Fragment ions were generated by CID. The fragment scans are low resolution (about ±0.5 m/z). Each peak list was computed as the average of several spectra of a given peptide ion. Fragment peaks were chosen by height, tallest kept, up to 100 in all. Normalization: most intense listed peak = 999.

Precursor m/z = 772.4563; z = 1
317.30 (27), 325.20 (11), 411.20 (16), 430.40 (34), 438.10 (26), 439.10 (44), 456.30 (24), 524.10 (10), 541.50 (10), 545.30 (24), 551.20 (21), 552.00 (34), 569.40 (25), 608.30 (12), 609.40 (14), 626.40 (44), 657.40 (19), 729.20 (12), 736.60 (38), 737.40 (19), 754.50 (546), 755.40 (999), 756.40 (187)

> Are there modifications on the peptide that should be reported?
No.

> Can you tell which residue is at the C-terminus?
Residue: lysine (K).

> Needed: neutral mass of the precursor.
Take the m/z, subtract 1.00728, multiply what remains by 1, and you get 771.449 Da.

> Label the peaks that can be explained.
| m/z | ion |
|---|---|
| 430.40 | y4 |
| 456.30 | b4 |
| 569.40 | b5 |
| 754.50 | p-H2O |
| 755.40 | p-NH3 |

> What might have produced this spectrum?
QVDILGK
Posterior probability: 99%

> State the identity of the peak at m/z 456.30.
The signal at m/z 456.30 is annotated b4: the first 4 residues (QVDI), charge 1+.

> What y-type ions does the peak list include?
y4.

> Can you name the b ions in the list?
b4 and b5.